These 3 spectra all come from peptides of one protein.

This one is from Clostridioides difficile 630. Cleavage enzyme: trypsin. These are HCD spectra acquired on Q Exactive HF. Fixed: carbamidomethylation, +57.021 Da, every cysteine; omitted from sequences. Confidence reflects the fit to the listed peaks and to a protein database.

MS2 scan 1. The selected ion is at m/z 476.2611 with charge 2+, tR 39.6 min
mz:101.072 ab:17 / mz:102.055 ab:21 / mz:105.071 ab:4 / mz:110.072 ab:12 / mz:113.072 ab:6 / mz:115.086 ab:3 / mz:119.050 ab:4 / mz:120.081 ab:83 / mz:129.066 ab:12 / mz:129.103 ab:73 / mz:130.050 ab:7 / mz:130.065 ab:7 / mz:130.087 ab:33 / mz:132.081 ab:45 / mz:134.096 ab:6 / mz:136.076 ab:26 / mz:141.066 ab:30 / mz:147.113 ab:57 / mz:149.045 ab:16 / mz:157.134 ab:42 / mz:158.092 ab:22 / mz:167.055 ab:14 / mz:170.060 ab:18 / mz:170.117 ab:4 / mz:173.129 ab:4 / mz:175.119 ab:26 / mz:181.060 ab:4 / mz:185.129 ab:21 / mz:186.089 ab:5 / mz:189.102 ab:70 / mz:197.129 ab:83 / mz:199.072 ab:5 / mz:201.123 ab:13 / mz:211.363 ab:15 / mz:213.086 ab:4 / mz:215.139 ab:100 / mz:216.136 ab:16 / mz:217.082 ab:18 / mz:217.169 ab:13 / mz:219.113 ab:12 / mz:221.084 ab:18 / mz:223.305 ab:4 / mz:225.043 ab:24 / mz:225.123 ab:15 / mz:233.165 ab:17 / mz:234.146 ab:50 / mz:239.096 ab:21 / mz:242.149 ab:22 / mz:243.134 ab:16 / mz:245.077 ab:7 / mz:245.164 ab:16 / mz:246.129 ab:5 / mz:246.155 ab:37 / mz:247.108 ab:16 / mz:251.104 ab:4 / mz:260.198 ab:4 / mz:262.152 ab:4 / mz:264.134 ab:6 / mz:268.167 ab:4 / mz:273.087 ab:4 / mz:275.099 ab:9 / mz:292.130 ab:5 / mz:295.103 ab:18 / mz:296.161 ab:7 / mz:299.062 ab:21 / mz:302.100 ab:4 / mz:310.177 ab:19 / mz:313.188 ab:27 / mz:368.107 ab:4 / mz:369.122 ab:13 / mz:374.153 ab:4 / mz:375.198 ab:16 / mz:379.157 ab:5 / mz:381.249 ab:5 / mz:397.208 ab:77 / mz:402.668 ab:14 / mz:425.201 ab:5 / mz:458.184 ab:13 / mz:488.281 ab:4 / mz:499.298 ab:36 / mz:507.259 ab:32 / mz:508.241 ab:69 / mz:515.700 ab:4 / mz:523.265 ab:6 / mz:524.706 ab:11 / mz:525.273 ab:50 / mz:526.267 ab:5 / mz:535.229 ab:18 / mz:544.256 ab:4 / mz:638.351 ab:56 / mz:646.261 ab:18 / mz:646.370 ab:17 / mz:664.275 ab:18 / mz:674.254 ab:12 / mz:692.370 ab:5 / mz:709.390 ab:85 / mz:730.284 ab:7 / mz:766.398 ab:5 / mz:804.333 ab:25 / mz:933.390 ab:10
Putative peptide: ELALQYSK
Conf.: 0.99
Peak identities: y1 +K 147.113, y2 +S 234.146, y3 +Y 397.208, y4 +Q 525.273, y5 +L 638.351, y6 +A 709.390, b2 +EL 243.134, y1-H2O 129.103, y1-NH3 130.087, y2-H2O 216.136, y4-H2O 507.259, y4-NH3 508.241, y6-NH3 692.370, b2-H2O 225.123, b3-H2O 296.161, a1 102.055, a2 215.139, internal ALQ 313.188, Imm-Q 101.072, Imm-Y 136.076

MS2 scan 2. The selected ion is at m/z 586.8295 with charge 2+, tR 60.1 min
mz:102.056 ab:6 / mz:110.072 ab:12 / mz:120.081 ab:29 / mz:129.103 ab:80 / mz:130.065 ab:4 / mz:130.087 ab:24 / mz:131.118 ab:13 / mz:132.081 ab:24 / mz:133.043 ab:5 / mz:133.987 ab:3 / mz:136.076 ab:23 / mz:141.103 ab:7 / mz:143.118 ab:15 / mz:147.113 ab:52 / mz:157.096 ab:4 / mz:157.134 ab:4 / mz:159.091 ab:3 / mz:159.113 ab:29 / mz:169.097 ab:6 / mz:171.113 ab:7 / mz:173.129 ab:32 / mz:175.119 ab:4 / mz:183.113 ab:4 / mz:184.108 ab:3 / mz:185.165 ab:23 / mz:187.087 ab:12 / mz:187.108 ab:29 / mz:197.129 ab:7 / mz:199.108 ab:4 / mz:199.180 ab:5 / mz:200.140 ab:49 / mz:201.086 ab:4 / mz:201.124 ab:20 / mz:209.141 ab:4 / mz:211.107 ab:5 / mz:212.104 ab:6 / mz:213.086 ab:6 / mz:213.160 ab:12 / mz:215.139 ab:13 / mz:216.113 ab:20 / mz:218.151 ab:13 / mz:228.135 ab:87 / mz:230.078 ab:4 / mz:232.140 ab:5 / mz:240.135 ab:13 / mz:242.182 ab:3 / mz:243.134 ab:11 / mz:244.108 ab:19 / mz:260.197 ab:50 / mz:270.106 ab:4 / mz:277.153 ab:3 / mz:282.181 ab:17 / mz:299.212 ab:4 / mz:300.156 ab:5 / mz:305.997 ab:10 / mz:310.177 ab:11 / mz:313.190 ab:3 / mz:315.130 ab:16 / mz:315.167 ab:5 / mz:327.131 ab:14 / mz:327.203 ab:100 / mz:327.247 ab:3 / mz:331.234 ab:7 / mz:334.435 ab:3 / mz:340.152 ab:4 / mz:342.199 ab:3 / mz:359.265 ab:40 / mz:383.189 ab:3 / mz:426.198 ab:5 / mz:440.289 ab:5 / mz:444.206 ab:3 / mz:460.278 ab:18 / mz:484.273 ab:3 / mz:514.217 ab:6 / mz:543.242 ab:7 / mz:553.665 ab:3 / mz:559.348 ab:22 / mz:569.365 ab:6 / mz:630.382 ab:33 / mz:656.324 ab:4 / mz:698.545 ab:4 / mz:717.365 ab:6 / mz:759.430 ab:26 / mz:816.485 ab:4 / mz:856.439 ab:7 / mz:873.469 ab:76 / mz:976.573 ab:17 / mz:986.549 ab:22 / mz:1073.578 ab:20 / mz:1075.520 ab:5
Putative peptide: VSINEAVELAK
Conf.: 0.99
Peak identities: y1 +K 147.113, y2 +A 218.151, y3 +L 331.234, y4 +E 460.278, y5 +V 559.348, y6 +A 630.382, y7 +E 759.430, y8 +N 873.469, y9 +I 986.549, y10 +S 1073.578, b2 +VS 187.108, y1-H2O 129.103, y1-NH3 130.087, y2-H2O 200.140, y2-NH3 201.124, y8-NH3 856.439, b2-H2O 169.097, b3-H2O 282.181, a2 159.113, internal EAV 300.156, internal NEA 315.130, internal SIN 315.167, internal SINE 444.206, Imm-E 102.056

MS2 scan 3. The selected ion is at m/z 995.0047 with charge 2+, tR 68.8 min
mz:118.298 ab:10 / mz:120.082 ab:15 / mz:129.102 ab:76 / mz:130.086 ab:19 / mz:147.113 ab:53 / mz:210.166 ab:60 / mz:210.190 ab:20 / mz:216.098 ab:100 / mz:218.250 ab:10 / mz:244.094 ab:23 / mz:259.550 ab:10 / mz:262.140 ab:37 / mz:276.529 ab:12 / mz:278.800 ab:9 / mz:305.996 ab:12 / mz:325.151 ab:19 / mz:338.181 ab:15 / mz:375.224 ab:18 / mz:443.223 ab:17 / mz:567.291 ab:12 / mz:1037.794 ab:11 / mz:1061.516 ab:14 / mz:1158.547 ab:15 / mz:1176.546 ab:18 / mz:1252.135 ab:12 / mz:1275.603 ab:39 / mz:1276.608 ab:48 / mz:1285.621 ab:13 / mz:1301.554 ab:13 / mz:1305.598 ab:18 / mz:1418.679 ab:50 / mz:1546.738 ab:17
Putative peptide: NTNLKLEDTEIEDVIDK
Conf.: 0.99
Peak identities: y1 +K 147.113, y2 +D 262.140, y3 +I 375.224, y9 1061.516, y10 +D 1176.546, y11 +E 1305.598, y12 +L 1418.679, b2 +NT 216.098, b4 +NL 443.223, b10 1158.547, y1-H2O 129.102, y1-NH3 130.086

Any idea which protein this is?
Transcription antitermination protein NusB (nusB, Q18B61).

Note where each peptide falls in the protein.
ELALQYSK (54-61), NTNLKLEDTEIEDVIDK (62-78), VSINEAVELAK (135-145).

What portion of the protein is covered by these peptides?
21% of the sequence (36 out of 169 residues).